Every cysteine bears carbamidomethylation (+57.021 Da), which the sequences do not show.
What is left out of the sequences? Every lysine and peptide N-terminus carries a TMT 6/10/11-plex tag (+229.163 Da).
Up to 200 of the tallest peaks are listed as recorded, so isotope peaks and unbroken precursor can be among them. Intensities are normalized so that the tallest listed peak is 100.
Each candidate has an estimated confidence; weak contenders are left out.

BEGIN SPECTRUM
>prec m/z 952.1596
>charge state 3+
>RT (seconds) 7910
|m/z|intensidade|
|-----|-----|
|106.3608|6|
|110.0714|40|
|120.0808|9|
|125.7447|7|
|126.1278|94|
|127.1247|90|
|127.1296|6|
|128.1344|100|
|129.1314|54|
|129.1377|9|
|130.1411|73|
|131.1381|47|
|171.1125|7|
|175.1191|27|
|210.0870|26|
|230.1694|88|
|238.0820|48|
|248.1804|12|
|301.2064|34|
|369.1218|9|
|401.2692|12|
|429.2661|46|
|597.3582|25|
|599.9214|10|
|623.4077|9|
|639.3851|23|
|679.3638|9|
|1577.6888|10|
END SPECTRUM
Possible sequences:
#1 AQPAPKPEPSFSEY(ph)ASVQVQR 70%
#2 AQPAPKPEPSFSEYAS(ph)VQVQR 10%
#3 AQPAPKPEPSFS(ph)EYASVQVQR 5%
Neutral mass: 2853.457 Da
Labelled peaks, assuming the first: 128.13: reporter ion; 126.13: reporter ion; 127.12: reporter ion; 230.17: cleaved tag; 130.14: reporter ion; 129.13: reporter ion; 131.14: reporter ion; 429.27: b2; 301.21: b1; 175.12: y1; 597.36: b4; 639.39: b8 2+; 401.27: a2; 1577.69: y13; 129.14: reporter ion; 623.41: int(PAPK); 120.08: immonium F; 127.13: reporter ion

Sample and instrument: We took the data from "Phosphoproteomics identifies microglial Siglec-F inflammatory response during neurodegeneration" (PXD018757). The biological material was derived from Mus musculus. Phosphoproteomics of mouse models of neurodegeneration (CK-p25, 5XFAD, Tau P301S) in hippocampus and cortex, compared with wild-type or control mice. TMT-multiplexed peptides were enriched for phosphotyrosine, MAPK/CDK substrate motifs or global phosphopeptides. Sample conditions: method: TMT labelled, phosphopeptide enrichment, LC-MS/MS; extract: phosphotyrosine enrichment. Protease: trypsin. Fragmented using HCD.